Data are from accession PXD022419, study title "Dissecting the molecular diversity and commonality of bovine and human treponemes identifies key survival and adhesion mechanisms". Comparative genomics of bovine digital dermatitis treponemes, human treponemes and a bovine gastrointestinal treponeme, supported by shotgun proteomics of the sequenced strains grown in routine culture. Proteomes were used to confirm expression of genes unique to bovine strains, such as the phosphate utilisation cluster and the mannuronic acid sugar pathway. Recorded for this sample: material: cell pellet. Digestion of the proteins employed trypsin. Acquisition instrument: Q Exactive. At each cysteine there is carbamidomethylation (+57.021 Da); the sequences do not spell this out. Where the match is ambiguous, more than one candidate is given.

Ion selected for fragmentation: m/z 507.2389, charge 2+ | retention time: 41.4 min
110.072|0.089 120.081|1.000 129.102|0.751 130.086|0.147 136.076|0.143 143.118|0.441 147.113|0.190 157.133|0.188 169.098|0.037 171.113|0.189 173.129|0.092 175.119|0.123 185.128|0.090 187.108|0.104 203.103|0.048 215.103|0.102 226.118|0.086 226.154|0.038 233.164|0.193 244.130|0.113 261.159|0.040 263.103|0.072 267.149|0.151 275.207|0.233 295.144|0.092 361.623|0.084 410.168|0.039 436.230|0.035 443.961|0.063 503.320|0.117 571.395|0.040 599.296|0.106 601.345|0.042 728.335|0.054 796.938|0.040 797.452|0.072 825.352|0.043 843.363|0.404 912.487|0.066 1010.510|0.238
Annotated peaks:
y1	175.119
y3	436.230
y4	599.296
y5	728.335
y6	843.363
b2	171.113
y6-H2O	825.352
a2	143.118
imm F	120.081
imm Y	136.076
ID: GIDEYNFR [0.99]
Modified residues: none; Chemical formula: C45H64N12O15; Calculated monoisotopic mass: 1012.4614 Da; Precursor mass error: +1.8 ppm; Bonds covered: 5 of 7; Residues whose order the peaks leave open: G1-I2, N6-F7